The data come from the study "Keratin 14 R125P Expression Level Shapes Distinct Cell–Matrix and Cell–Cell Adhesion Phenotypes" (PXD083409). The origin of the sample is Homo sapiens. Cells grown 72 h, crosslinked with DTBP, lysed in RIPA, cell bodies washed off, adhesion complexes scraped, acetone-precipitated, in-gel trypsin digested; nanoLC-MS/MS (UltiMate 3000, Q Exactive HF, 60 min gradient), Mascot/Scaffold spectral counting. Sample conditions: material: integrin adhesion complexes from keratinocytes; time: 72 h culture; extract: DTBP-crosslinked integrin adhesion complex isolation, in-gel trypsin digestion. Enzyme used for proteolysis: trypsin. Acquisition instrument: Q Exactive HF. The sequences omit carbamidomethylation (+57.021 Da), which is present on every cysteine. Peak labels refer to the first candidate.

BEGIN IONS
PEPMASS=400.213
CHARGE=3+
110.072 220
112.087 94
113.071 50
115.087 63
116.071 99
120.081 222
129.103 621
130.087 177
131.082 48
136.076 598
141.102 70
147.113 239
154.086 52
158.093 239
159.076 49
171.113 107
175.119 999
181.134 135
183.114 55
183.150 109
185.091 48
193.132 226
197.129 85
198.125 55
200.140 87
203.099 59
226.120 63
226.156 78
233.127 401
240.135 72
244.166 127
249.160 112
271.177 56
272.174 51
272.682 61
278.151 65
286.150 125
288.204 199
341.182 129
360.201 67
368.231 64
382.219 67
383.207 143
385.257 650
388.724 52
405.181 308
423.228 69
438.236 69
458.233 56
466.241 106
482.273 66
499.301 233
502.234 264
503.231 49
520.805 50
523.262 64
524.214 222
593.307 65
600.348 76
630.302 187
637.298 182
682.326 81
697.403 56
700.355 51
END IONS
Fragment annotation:
175.119,y_1
288.204,y_2
385.257,y_3
193.132,y_3++
499.301,y_4
600.348,y_5
697.403,y_6
405.181,b_3
502.234,b_4
158.093,y_1-NH3
271.177,y_2-NH3
368.231,y_3-NH3
482.273,y_4-NH3
388.724,y_7-H2O++
240.135,b_2-H2O
341.182,b_3-CH4SO
438.236,b_4-CH4SO
682.326,b_6-H2O
112.087,imm R-NH3
Hits:
- KEM[+15.9949]PPTNPIR, confident
Modifications: oxidation on M3
Formula: C51H87N15O16S
Calculated monoisotopic mass: 1197.6176 Da
Matched intensity: 41%
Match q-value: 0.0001
From protein: 14-3-3 protein sigma (SFN, P31947)